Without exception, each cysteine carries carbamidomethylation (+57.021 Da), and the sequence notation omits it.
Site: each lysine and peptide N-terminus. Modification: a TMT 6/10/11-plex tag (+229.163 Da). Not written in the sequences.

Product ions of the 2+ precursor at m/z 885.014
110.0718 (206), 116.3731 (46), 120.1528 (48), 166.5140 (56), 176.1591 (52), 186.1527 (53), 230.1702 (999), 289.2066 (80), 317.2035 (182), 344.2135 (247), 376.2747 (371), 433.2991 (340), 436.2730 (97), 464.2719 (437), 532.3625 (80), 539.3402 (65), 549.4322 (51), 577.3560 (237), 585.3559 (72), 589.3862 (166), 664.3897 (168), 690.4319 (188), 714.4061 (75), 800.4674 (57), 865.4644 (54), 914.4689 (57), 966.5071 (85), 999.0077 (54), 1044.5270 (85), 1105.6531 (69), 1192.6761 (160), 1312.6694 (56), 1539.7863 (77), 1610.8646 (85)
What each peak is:
  230.1702 intact tag
  289.2066 a1
  317.2035 b1
  376.2747 y1
  433.2991 y2
  436.2730 a2
  464.2719 b2
  532.3625 y3
  577.3560 b3
  589.3862 y4
  664.3897 b4
  690.4319 y5
  865.4644 b7
  966.5071 b8
  1105.6531 y10
  1192.6761 y11
First choice: SFISGGSTITGVGK, probability 99%
Elemental formula: C73[13C]8H135N17[15N]2O24; Calculated mass: 1768.0136 Da; Intensity explained: 72%; Bonds covered: 11 of 13; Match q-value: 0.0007; From protein: Hepatocyte growth factor receptor (MET, P08581); Species: Homo sapiens; Neutral mass: 1768.013 Da; Order not shown by the fragments: G5-S7

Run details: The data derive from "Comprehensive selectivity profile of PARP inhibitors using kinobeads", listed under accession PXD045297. Source species: Homo sapiens. Recorded for this sample: material: lysate mix of HEK293, K-562, HepG2 cells and placenta; method: kinobeads pull-down, TMT labelled. Digestion was done with trypsin.